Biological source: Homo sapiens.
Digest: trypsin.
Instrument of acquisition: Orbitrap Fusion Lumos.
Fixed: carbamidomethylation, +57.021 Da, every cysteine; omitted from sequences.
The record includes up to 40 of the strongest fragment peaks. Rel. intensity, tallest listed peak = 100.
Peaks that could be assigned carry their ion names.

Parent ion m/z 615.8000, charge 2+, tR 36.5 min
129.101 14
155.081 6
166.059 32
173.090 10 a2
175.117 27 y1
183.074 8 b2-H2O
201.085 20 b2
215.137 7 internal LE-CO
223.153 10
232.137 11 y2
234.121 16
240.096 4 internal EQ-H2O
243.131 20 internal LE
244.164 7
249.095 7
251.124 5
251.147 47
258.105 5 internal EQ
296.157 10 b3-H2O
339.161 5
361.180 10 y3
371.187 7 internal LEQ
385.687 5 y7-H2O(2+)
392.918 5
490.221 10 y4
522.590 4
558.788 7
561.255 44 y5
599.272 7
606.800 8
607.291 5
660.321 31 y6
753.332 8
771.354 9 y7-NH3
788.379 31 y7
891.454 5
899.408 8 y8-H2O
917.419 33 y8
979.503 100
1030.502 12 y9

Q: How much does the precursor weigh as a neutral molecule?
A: Take the m/z, subtract 1.00728, multiply what remains by 2, and you get 1229.585 Da.

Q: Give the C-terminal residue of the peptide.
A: R, that is, arginine.

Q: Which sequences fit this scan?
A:
#1 EALEQVAEEGR, 99%

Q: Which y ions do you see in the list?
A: y1, y2, y3, y4, y5, y6, y7, y8 and y9.

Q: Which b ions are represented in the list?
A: b2.